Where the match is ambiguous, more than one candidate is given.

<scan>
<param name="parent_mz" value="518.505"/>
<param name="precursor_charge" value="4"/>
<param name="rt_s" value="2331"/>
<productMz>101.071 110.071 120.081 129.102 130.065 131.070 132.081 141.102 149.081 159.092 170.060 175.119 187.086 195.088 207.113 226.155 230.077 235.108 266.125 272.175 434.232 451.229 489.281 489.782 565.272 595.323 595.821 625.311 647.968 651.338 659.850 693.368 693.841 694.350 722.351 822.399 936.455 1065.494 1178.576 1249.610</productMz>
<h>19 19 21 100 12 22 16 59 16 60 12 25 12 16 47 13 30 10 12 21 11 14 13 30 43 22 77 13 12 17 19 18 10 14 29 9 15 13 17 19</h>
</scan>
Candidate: LWN[Deamidated]NVGHALENEKNFER - tentative, 55%; alternatively LWNN[Deamidated]VGHALENEKNFER - doubtful, 35%
Positional isomers that this scan does not fully resolve.
Species: Homo sapiens; Observed mass: 2069.991 Da
Peak assignments for the first candidate: 110.071 is immonium H, 120.081 is immonium F, 159.092 is immonium W, 175.119 is y1, 266.125 is int. GHA, 272.175 is a2, 451.229 is y3, 565.272 is y4, 693.368 is y5, 693.841 is y11++, 722.351 is y12++, 822.399 is b7, 936.455 is y7, 1065.494 is y8, 1178.576 is y9, 1249.610 is b11

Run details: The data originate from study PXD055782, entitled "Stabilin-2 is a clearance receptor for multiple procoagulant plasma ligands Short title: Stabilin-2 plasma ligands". Sample source (organism): Homo sapiens. Sample details: material: cultured cells incubated with human plasma; treatment: human plasma and biotin (TurboID proximity labeling); extract: streptavidin pull-down of biotinylated proteins. Digestion: trypsin. The peptide ions were fragmented by HCD; the mass spectrometer was Q Exactive.